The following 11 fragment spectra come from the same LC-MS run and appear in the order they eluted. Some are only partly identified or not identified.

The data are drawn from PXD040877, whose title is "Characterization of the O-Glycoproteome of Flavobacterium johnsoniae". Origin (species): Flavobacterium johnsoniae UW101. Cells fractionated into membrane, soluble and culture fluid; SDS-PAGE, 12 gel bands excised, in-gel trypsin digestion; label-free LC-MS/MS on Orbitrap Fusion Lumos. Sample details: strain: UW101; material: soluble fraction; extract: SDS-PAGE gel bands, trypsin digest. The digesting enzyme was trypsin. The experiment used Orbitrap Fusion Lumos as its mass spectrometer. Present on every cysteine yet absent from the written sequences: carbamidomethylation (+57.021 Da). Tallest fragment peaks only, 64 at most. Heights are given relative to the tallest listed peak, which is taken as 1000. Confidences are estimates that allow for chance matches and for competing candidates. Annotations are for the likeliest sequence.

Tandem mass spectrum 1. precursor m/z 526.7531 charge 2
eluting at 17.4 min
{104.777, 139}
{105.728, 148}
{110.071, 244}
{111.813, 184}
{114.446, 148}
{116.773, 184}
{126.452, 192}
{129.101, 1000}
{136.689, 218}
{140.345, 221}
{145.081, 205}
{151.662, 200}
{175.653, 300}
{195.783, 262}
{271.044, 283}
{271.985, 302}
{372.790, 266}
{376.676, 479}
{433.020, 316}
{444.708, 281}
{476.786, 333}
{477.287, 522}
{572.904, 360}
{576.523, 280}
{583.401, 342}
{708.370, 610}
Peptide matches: none found

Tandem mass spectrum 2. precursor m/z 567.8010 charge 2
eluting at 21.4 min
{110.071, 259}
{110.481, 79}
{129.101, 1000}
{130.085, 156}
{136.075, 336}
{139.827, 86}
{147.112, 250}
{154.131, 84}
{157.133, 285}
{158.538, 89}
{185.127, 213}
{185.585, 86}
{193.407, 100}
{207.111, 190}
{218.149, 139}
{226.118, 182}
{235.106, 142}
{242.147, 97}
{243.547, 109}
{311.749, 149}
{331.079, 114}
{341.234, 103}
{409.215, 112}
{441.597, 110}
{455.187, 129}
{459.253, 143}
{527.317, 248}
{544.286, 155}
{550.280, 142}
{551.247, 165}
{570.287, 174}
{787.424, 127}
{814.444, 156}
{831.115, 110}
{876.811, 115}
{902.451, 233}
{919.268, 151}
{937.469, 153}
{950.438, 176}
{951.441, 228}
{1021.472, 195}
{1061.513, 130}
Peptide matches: no peptide assigned

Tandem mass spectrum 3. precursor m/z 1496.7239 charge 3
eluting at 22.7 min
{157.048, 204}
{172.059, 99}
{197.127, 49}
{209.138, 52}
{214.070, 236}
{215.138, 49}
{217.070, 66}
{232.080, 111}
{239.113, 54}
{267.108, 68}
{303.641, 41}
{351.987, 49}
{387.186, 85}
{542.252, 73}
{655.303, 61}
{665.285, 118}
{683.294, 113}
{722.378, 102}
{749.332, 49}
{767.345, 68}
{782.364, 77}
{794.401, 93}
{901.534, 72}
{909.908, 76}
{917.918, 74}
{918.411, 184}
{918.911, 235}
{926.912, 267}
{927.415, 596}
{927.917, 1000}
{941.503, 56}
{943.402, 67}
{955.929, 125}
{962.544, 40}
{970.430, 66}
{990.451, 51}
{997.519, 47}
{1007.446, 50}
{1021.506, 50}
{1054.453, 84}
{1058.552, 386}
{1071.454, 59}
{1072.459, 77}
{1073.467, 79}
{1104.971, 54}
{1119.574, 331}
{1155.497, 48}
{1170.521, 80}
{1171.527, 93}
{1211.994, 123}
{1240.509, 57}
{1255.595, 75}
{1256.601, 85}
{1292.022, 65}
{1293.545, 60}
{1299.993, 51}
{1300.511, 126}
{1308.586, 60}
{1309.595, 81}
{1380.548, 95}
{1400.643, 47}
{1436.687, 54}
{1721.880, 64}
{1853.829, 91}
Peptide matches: no reliable match

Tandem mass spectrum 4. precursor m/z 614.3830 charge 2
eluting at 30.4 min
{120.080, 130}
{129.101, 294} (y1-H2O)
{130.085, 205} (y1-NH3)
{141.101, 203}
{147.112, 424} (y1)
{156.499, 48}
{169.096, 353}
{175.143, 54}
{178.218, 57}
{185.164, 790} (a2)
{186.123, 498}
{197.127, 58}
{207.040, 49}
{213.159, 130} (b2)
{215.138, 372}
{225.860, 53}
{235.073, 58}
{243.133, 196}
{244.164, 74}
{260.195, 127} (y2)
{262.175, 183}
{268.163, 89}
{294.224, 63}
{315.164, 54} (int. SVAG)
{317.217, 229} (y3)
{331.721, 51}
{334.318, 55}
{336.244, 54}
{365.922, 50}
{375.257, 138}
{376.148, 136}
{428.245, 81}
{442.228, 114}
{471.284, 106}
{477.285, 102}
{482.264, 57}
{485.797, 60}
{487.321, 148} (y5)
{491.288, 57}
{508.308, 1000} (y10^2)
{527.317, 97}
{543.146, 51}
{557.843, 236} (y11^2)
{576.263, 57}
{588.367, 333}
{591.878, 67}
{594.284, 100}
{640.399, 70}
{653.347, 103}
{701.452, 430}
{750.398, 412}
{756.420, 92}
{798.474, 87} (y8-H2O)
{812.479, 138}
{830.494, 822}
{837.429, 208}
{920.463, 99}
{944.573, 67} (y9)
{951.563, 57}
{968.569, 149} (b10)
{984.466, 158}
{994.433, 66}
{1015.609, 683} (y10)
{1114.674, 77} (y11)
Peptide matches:
  LVAKIESVAGIK	95%
Mods: none; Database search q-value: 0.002; Species: Flavobacterium johnsoniae

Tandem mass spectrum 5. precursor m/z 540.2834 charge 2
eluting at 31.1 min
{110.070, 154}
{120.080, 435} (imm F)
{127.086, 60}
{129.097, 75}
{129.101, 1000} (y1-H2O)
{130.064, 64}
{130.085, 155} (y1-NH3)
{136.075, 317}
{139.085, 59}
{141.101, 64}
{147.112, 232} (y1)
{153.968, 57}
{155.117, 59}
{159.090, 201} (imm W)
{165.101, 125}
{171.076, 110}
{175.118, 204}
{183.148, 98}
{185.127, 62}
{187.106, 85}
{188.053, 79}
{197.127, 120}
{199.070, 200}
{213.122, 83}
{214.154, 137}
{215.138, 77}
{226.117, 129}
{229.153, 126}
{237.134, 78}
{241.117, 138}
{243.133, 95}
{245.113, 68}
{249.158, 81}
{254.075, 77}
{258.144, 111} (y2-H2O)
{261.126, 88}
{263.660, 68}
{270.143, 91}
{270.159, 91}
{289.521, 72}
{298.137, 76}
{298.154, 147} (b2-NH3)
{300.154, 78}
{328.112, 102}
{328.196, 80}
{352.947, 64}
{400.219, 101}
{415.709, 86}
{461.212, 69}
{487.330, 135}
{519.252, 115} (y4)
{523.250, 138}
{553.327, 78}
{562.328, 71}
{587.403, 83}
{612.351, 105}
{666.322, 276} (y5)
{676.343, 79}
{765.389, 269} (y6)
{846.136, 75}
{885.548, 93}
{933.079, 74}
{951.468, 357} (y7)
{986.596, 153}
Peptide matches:
  KWVFGWEK	95%
Mods: none; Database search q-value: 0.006; Species: Flavobacterium johnsoniae

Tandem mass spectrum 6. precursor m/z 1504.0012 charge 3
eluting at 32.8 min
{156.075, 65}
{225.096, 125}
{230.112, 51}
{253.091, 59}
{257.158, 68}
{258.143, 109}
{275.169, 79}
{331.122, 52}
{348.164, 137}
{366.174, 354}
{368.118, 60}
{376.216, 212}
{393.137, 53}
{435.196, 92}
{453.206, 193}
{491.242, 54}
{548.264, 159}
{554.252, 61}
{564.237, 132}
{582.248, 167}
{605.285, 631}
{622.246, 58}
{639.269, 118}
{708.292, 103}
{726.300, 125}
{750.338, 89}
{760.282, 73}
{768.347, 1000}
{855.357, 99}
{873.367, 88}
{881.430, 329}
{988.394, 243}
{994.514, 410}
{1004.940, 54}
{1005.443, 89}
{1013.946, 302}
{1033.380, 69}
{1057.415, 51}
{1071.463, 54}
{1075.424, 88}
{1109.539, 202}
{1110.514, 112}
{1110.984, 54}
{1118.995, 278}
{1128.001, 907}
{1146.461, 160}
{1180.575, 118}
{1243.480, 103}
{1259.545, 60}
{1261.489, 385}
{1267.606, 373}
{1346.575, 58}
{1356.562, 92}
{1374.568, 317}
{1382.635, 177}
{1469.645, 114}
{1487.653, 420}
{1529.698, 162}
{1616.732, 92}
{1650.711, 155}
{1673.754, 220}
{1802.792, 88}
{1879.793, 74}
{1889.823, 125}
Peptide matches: unidentified

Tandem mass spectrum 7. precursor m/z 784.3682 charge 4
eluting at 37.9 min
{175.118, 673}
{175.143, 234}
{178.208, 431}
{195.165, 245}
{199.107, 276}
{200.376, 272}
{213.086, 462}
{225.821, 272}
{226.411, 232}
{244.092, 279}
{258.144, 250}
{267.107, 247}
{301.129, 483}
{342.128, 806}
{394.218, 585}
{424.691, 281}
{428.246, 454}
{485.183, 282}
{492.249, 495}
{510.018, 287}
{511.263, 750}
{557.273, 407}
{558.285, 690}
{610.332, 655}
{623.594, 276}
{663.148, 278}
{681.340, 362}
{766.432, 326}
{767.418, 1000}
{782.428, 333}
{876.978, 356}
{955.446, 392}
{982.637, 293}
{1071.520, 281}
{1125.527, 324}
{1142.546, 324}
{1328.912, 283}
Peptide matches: no peptide assigned

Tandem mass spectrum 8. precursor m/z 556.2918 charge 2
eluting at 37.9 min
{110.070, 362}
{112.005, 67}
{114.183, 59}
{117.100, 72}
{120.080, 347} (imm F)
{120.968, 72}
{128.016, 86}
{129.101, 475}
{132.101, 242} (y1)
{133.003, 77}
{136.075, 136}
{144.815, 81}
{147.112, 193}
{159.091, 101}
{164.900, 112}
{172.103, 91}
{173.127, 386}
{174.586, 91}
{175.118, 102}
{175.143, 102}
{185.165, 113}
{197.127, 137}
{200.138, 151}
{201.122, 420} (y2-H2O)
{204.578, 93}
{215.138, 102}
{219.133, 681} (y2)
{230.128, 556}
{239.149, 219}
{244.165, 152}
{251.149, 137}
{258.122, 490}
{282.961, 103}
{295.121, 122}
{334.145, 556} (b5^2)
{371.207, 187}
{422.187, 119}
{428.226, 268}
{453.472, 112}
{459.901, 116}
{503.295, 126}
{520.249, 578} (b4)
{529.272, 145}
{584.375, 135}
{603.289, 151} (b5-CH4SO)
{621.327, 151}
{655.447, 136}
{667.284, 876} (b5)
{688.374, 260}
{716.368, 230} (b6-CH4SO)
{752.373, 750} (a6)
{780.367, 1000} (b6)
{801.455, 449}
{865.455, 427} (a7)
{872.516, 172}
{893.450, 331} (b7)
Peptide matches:
  RSEFM(ox)IISI	75%
  something else	25%

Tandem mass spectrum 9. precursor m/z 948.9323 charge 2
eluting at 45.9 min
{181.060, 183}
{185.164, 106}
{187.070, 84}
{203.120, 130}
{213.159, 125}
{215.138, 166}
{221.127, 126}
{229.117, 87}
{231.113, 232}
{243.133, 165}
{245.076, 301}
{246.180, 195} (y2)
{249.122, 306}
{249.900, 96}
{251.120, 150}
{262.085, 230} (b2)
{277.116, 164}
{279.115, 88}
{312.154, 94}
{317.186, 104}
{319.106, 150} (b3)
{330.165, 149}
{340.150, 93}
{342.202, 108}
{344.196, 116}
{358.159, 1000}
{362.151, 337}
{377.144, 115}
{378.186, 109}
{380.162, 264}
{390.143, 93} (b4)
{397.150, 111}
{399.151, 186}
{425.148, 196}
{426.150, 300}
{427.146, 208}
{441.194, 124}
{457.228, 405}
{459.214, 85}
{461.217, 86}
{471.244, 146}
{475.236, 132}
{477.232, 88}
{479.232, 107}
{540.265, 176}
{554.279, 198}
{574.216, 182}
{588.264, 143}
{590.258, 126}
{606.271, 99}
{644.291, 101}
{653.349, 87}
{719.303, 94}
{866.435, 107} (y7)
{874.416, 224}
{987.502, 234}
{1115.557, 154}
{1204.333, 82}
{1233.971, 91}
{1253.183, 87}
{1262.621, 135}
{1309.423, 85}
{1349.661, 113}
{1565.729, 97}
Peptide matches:
  NM(ox)GAYSFMLMNFDLVK	50%
  something else	50%

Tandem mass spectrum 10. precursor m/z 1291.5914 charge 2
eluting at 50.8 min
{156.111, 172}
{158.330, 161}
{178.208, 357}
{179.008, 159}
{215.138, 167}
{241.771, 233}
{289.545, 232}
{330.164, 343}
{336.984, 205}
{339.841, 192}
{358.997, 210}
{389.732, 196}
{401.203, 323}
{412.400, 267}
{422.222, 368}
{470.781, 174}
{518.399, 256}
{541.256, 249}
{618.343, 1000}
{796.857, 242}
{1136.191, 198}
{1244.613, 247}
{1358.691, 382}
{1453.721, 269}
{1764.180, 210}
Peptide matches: not identified

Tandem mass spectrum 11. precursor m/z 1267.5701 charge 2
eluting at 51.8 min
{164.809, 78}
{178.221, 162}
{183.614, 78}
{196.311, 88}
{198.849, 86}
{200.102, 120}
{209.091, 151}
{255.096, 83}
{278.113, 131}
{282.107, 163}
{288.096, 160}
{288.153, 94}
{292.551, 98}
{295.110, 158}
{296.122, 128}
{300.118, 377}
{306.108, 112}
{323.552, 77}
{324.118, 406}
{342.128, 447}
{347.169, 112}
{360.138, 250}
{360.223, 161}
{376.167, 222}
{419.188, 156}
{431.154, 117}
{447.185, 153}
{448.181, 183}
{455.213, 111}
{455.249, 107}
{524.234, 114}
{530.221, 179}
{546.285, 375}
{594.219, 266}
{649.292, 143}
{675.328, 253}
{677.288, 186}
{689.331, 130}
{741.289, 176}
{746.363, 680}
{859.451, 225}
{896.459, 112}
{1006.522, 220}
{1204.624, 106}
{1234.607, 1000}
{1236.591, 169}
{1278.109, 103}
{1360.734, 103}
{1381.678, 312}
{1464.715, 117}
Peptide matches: unknown